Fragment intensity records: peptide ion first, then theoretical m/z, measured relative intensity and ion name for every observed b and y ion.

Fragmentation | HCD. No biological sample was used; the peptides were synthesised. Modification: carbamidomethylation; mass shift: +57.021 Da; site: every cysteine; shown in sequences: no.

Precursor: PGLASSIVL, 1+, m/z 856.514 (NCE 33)
mz:155.081 ab:470 <b2>
mz:231.170 ab:70 <y2>
mz:268.166 ab:1000 <b3>
mz:339.203 ab:930 <b4>
mz:426.235 ab:510 <b5>
mz:513.267 ab:530 <b6>
mz:626.351 ab:320 <b7>
mz:725.419 ab:200 <b8>

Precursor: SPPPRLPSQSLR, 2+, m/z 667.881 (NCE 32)
mz:175.119 ab:1000 <y1>
mz:185.092 ab:800 <b2>
mz:282.145 ab:215 <b3>
mz:288.203 ab:108 <y2>
mz:527.312 ab:123 <y9²⁺>
mz:535.299 ab:169 <b5>
mz:575.838 ab:754 <y10²⁺>
mz:624.365 ab:461 <y11²⁺>
mz:687.378 ab:415 <y6>
mz:800.462 ab:385 <y7>
mz:960.526 ab:123 <b9>
mz:1047.558 ab:231 <b10>
mz:1053.616 ab:108 <y9>
mz:1150.669 ab:169 <y10>
mz:1160.642 ab:323 <b11>

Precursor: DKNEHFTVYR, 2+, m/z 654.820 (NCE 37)
mz:175.119 ab:560 <y1>
mz:244.129 ab:240 <b2>
mz:338.182 ab:220 <y2>
mz:358.172 ab:180 <b3>
mz:386.175 ab:30 <b6²⁺>
mz:411.716 ab:240 <y6²⁺>
mz:437.251 ab:160 <y3>
mz:476.238 ab:40 <y7²⁺>
mz:487.215 ab:70 <b4>
mz:533.259 ab:160 <y8²⁺>
mz:538.298 ab:560 <y4>
mz:597.307 ab:200 <y9²⁺>
mz:624.274 ab:100 <b5>
mz:685.367 ab:1000 <y5>
mz:771.342 ab:40 <b6>
mz:822.426 ab:840 <y6>
mz:872.390 ab:20 <b7>
mz:951.468 ab:450 <y7>
mz:971.458 ab:20 <b8>
mz:1065.511 ab:420 <y8>

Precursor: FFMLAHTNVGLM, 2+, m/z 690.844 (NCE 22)
mz:150.058 ab:780 <y1>
mz:263.142 ab:390 <y2>
mz:295.144 ab:440 <b2>
mz:320.164 ab:270 <y3>
mz:419.232 ab:90 <y4>
mz:426.185 ab:170 <b3>
mz:481.731 ab:30 <b8²⁺>
mz:531.266 ab:90 <b9²⁺>
mz:539.269 ab:60 <b4>
mz:543.775 ab:40 <y10²⁺>
mz:559.776 ab:550 <b10²⁺>
mz:616.318 ab:630 <b11²⁺>
mz:634.323 ab:80 <y6>
mz:747.365 ab:50 <b6>
mz:771.382 ab:60 <y7>
mz:842.419 ab:170 <y8>
mz:848.412 ab:40 <b7>
mz:955.503 ab:190 <y9>
mz:962.455 ab:150 <b8>
mz:1061.524 ab:590 <b9>
mz:1086.543 ab:390 <y10>
mz:1118.545 ab:1000 <b10>
mz:1231.629 ab:530 <b11>
mz:1233.612 ab:20 <y11>

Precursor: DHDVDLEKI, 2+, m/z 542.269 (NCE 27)
mz:132.102 ab:90 <y1>
mz:253.093 ab:760 <b2>
mz:260.197 ab:450 <y2>
mz:368.120 ab:310 <b3>
mz:389.239 ab:90 <y3>
mz:467.188 ab:220 <b4>
mz:476.722 ab:80 <b8²⁺>
mz:484.756 ab:250 <y8²⁺>
mz:502.324 ab:130 <y4>
mz:582.215 ab:470 <b5>
mz:617.350 ab:100 <y5>
mz:695.299 ab:430 <b6>
mz:716.419 ab:140 <y6>
mz:824.342 ab:1000 <b7>
mz:831.446 ab:460 <y7>
mz:952.437 ab:80 <b8>

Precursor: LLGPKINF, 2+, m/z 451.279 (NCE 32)
mz:166.086 ab:260 <y1>
mz:227.175 ab:390 <b2>
mz:280.129 ab:70 <y2>
mz:309.684 ab:40 <y5²⁺>
mz:393.213 ab:30 <y3>
mz:509.345 ab:180 <b5>
mz:521.308 ab:90 <y4>
mz:618.361 ab:270 <y5>
mz:622.429 ab:60 <b6>
mz:675.382 ab:1000 <y6>
mz:736.472 ab:130 <b7>
mz:788.466 ab:240 <y7>